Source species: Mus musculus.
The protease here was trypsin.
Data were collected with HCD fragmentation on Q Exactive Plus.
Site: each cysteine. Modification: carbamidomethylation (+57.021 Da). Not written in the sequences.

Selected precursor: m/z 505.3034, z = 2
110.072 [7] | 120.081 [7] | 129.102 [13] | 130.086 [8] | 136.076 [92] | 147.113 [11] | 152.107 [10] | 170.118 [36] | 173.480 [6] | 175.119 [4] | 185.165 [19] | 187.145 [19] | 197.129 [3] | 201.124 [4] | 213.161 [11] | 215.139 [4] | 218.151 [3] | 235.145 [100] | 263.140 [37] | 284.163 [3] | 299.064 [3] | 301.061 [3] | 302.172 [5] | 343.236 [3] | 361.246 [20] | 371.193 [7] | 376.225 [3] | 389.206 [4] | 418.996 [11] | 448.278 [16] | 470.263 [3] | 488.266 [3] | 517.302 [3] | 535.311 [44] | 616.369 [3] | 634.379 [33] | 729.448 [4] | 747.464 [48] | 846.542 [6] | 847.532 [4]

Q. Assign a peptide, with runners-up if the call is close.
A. YVIVSSK(hib)K
ID confidence: 0.90

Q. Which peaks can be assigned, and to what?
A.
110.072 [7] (none) | 120.081 [7] (none) | 129.102 [13] (y1-H2O) | 130.086 [8] (y1-NH3) | 136.076 [92] (imm. Y) | 147.113 [11] (y1) | 152.107 [10] (none) | 170.118 [36] (none) | 173.480 [6] (none) | 175.119 [4] (none) | 185.165 [19] (int. VI-CO) | 187.145 [19] (none) | 197.129 [3] (none) | 201.124 [4] (none) | 213.161 [11] (int. VI) | 215.139 [4] (none) | 218.151 [3] (none) | 235.145 [100] (a2) | 263.140 [37] (b2) | 284.163 [3] (int. SK(hib)-H2O) | 299.064 [3] (none) | 301.061 [3] (none) | 302.172 [5] (int. SK(hib)) | 343.236 [3] (y2-H2O) | 361.246 [20] (y2) | 371.193 [7] (int. SSK(hib)-H2O) | 376.225 [3] (b3) | 389.206 [4] (int. SSK(hib)) | 418.996 [11] (none) | 448.278 [16] (y3) | 470.263 [3] (none) | 488.266 [3] (none) | 517.302 [3] (y4-H2O) | 535.311 [44] (y4) | 616.369 [3] (y5-H2O) | 634.379 [33] (y5) | 729.448 [4] (y6-H2O) | 747.464 [48] (y6) | 846.542 [6] (none) | 847.532 [4] (none)

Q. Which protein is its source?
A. Rho-associated protein kinase 2 (Rock2, P70336), residues 1174 to 1181.

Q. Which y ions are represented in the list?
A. y1, y2, y3, y4, y5 and y6.

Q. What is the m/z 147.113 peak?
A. For m/z 147.113, the assignment is y1: the last residue (K), charge 1+.